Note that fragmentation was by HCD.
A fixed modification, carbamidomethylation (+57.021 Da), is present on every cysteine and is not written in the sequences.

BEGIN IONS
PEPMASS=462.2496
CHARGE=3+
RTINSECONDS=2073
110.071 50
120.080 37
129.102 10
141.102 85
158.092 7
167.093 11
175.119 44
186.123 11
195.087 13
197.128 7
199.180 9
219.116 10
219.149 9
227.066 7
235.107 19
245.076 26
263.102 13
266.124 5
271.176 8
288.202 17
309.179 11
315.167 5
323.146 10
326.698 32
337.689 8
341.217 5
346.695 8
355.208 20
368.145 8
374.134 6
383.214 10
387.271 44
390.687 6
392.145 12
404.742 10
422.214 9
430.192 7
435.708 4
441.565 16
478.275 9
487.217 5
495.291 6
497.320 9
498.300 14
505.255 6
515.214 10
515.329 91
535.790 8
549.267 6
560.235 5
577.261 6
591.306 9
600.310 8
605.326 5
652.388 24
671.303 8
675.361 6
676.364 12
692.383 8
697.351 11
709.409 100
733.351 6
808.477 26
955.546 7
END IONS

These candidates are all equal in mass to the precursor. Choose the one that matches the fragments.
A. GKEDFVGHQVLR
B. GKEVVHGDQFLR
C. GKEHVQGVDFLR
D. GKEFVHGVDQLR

A (GKEDFVGHQVLR).

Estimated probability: 0.99
Peak assignments: 175.119 (y1) | 288.202 (y2) | 387.271 (y3) | 515.329 (y4) | 652.388 (y5) | 326.698 (y5^2+) | 709.409 (y6) | 355.208 (y6^2+) | 808.477 (y7) | 404.742 (y7^2+) | 955.546 (y8) | 478.275 (y8^2+) | 535.790 (y9^2+) | 600.310 (y10^2+) | 186.123 (b2) | 315.167 (b3) | 430.192 (b4) | 577.261 (b5) | 733.351 (b7) | 435.708 (b8^2+) | 549.267 (b10^2+) | 158.092 (y1-17) | 271.176 (y2-17) | 497.320 (y4-18) | 498.300 (y4-17) | 692.383 (y6-17) | 346.695 (y6-17^2+) | 591.306 (y10-18^2+) | 560.235 (b5-17) | 167.093 (int GH-28) | 195.087 (int GH) | 227.066 (int ED-18) | 235.107 (int DF-28) | 245.076 (int ED) | 263.102 (int DF) | 266.124 (int HQ) | 323.146 (int GHQ) | 341.217 (int QVL) | 374.134 (int EDF-18) | 392.145 (int EDF) | 422.214 (int VGHQ) | 110.071 (H immonium) | 120.080 (F immonium)